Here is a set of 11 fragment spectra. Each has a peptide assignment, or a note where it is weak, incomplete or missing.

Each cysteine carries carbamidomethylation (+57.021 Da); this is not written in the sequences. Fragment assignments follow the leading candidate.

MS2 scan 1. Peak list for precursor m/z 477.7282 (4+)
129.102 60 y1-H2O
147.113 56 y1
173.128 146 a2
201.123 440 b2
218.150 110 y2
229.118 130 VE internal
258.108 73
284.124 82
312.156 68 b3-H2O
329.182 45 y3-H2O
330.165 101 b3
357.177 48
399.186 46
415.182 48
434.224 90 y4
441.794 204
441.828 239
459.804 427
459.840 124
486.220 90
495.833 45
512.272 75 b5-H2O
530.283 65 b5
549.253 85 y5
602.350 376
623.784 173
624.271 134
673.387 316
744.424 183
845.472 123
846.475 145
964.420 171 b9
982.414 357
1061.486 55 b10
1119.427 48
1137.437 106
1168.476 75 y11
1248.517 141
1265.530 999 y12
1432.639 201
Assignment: TVELSIPADPANLDSEAK with a calcium ion in place of two protons (+37.947 Da); the site is not settled
Chance of being right: 0.90

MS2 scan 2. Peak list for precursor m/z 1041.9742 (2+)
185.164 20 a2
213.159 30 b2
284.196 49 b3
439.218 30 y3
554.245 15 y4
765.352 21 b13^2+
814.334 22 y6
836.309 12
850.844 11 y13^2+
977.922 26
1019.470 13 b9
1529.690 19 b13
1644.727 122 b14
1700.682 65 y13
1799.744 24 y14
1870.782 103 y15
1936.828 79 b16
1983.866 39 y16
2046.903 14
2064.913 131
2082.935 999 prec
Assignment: VLAVNQENEHLMEDYEK with a sodium ion in place of a proton (+21.982 Da); the site is not settled
Chance of being right: 0.90

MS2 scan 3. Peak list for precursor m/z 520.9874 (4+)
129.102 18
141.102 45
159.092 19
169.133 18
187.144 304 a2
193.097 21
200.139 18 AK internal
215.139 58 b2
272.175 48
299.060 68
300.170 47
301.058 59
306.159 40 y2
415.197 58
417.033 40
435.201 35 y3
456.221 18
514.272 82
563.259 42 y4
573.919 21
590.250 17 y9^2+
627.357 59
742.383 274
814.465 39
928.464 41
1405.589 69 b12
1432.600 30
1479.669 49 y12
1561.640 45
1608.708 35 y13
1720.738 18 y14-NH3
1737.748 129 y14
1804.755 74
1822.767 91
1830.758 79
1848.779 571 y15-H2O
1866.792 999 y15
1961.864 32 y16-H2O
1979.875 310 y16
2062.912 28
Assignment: TLEEEAKTHEAQIQEMR with a calcium ion in place of two protons (+37.947 Da) (unlocalised)
Chance of being right: 0.90

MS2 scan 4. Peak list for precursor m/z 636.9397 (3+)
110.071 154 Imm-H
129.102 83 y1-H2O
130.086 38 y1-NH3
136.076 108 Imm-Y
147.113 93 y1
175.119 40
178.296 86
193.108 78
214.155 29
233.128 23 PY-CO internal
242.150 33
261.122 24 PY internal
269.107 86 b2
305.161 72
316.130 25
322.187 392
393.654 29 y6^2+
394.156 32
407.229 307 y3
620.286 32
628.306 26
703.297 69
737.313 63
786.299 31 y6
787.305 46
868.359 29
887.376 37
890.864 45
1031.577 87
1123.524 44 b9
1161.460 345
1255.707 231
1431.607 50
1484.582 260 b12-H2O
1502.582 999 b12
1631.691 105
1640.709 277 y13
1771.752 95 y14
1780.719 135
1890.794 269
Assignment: HMFHVAWVDPEDPYK with a calcium ion in place of two protons (+37.947 Da) (unlocalised)
Chance of being right: 0.40

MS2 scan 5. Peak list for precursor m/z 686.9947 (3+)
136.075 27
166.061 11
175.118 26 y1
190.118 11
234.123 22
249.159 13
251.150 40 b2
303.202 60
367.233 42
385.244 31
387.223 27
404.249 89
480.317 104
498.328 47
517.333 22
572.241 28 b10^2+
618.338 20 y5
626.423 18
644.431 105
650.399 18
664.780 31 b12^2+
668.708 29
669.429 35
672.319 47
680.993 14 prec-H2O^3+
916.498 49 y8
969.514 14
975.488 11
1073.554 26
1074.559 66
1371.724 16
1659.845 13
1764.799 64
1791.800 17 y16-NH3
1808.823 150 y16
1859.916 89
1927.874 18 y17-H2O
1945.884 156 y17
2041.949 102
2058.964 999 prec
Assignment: IHNANPELTDGQIQAMLR and a calcium ion in place of two protons (+37.947 Da), position not fixed by the fragments
Chance of being right: 0.40

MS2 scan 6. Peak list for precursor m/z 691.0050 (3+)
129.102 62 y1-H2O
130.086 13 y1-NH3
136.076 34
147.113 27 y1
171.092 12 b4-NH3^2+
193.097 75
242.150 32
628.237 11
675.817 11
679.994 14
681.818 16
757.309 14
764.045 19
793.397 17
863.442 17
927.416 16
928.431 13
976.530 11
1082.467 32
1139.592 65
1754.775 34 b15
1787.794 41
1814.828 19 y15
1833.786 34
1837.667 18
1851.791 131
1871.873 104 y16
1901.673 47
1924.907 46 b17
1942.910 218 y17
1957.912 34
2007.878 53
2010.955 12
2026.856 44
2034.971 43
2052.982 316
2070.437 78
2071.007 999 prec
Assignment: KAGTQIENIDEDFRDGLK, carrying a sodium ion in place of a proton (+21.982 Da) at an undetermined site
Chance of being right: 0.40

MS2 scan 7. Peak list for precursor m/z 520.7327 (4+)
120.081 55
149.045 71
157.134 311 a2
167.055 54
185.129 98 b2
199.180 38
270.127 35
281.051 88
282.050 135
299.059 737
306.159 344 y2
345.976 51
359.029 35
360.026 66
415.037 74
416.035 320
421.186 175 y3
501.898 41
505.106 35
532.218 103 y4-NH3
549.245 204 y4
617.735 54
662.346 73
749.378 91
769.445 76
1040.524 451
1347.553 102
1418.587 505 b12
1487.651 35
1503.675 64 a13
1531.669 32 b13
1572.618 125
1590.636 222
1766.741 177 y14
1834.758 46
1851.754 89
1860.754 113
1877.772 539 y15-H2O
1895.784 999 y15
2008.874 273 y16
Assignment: ALEEETKNHEAQIQDMR plus a calcium ion in place of two protons (+37.947 Da), site not determined
Chance of being right: 0.40

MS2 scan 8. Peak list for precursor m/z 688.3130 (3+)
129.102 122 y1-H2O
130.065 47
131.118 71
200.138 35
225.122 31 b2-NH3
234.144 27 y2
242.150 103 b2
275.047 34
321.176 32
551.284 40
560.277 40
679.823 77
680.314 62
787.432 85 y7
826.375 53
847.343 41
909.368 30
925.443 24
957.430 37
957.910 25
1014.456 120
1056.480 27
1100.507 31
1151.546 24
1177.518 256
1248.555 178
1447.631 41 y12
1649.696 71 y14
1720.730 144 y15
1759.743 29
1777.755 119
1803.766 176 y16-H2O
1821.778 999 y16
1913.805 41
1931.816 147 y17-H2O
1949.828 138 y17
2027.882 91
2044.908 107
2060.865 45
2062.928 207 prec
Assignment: LQTASDESYKDPTNIQSK and a calcium ion in place of two protons (+37.947 Da), position not fixed by the fragments
Chance of being right: 0.40

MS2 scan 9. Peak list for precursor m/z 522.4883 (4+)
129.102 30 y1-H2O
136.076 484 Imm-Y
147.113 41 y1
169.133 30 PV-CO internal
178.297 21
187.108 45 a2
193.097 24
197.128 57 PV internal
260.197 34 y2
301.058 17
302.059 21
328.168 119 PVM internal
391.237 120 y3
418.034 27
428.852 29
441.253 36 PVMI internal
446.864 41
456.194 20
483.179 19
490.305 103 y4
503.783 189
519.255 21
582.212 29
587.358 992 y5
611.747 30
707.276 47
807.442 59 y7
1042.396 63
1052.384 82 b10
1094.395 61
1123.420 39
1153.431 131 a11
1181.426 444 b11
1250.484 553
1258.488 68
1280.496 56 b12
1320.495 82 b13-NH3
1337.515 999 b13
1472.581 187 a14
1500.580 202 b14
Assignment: DVDDGLQAAEEVGYPVMIK plus a calcium ion in place of two protons (+37.947 Da), site not determined
Chance of being right: 0.90

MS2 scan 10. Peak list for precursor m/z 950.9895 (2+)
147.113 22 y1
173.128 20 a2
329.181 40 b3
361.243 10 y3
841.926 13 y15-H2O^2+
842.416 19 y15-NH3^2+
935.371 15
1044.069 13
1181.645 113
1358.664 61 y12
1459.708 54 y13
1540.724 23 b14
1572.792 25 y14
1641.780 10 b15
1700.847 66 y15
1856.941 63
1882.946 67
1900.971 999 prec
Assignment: TVQLTSSELESTLETLK and a sodium ion in place of a proton (+21.982 Da), position not fixed by the fragments
Chance of being right: 0.40

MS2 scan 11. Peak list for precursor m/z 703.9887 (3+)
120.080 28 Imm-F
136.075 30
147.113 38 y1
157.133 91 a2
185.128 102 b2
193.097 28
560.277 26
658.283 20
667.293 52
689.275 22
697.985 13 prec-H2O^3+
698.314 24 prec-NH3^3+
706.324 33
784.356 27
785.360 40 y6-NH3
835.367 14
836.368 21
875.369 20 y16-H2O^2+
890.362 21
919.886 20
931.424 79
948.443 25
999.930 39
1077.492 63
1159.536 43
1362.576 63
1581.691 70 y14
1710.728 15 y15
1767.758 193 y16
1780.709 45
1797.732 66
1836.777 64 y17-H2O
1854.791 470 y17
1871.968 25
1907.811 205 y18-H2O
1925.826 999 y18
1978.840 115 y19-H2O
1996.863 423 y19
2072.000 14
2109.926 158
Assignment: LAASGEGGLQELSGHFENQK with a calcium ion in place of two protons (+37.947 Da) (unlocalised)
Chance of being right: 0.40

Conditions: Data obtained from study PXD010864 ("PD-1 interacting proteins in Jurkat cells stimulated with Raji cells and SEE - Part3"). The sample comes from Homo sapiens. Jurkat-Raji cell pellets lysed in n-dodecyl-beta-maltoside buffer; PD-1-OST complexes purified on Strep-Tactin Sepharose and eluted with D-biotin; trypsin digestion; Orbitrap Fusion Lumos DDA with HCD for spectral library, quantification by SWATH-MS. The protease here was trypsin. Recorded on Orbitrap Fusion Lumos. Note that fragments of known charge are reported as if singly charged.